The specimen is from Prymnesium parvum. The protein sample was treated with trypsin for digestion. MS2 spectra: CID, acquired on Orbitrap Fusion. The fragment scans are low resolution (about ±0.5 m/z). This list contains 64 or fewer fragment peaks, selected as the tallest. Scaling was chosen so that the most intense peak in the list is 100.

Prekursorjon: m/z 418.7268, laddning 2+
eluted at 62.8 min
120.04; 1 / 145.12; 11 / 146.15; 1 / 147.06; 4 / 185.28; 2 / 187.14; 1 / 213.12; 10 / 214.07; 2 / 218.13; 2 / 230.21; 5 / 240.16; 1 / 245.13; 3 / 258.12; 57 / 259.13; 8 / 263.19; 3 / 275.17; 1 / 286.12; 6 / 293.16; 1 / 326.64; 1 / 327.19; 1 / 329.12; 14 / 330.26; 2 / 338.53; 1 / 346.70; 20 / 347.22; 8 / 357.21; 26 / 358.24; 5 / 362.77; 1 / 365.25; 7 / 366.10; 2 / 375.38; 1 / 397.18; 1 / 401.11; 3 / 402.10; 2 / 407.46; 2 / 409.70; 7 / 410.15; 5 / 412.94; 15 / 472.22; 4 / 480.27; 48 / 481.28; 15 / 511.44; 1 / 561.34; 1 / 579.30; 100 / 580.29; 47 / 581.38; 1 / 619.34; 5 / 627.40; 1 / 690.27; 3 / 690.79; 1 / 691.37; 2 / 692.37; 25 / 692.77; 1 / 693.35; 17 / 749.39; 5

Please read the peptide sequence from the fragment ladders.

With a charge of 2+, the precursor at m/z 418.7268 amounts to 835.439 Da as a neutral molecule.

Reading the y ions from the C-terminus, with water plus a proton (19.018) as the start:
y1 147.06: +128.04 = K/Q
y2 218.13: +71.07 = A
y3 365.25: +147.12 = F
y4 480.27: +115.02 = D
y5 579.30: +99.03 = V
y6 692.37: +113.07 = L/I
y7 749.39: +57.02 = G
Spacing between the final y ion and MH+: 87.06 = S

Here is the b series, read from the N-terminus and starting from a proton (1.007):
b2 145.12: +144.11 = a gap that fits G + S (order open)
b3 258.12: +113.00 = L/I
b4 357.21: +99.09 = V
b5 472.22: +115.01 = D
b6 619.34: +147.12 = F
b7 690.27: +70.93 = A
What is left from the last b ion to MH+ less water: 128.17 = K/Q

SGLVDFAK, calculated mass 835.444 Da, is the peptide that was matched. The mass differences alone cannot distinguish L from I or K from Q.

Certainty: confident
Peaks accounted for: 145.12 [b2], 147.06 [y1], 218.13 [y2], 230.21 [a3], 258.12 [b3], 346.70 [y6^2], 347.22 [y3-18], 357.21 [b4], 358.24 [b4 13C], 365.25 [y3], 366.10 [y3 13C], 409.70 [p-18^2], 472.22 [b5], 480.27 [y4], 481.28 [y4 13C], 579.30 [y5], 580.29 [y5 13C], 619.34 [b6], 690.27 [b7], 692.37 [y6], 749.39 [y7]